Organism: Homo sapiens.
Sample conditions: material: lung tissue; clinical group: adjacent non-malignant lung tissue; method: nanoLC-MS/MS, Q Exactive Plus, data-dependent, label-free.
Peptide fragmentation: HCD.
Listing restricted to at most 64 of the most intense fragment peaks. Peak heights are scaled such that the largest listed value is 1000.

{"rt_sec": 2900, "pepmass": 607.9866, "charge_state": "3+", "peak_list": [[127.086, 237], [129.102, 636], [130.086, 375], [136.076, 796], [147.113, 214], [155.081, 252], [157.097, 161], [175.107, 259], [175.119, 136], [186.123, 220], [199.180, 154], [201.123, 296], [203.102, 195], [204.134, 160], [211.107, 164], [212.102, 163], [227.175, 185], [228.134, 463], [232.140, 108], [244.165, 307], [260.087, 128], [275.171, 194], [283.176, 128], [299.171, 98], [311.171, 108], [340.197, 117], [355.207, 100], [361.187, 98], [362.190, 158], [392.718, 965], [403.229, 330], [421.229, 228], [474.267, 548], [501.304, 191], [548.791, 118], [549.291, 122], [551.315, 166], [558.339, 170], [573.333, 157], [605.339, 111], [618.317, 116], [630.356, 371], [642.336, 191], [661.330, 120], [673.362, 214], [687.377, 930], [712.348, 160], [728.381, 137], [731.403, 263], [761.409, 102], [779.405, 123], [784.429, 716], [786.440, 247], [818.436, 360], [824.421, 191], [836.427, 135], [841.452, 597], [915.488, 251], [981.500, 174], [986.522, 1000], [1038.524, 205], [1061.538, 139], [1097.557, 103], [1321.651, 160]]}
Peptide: TTGKLPYGYGPGGVAGAAGK
Confidence: 99%
Mods: none
Formula: C82H128N22O25
Calculated monoisotopic mass: 1820.9421 Da
Precursor mass error: -2.3 ppm
Cleavages seen: 14 of 19
Protein: Elastin (ELN, P15502)
Position in protein: 222-241
Taxon: Homo sapiens
Precursor neutral mass: 1820.938 Da
Order not fixed by the main ion series: G3-L5, P6-Y7, G16-A17
Fragment annotation: 127.09: internal GP-CO, 129.10: y1-H2O, 130.09: y1-NH3, 136.08: immonium Y, 147.11: y1, 155.08: internal GP, 157.10: internal GV, 175.11: a2, 186.12: y2-H2O, 203.10: b2, 204.13: y2, 212.10: internal GPG, 228.13: internal GVA, 275.17: y3, 299.17: internal VAGA, 311.17: internal PGGV, 392.72: y10++, 403.23: y5, 421.23: y11++, 474.27: y6, 501.30: b5, 573.33: y7, 630.36: y8, 661.33: y15++, 687.38: y9, 784.43: y10, 818.44: b8, 824.42: y11-NH3, 841.45: y11, 981.50: b9, 1038.52: b10, 1061.54: y13, 1321.65: y15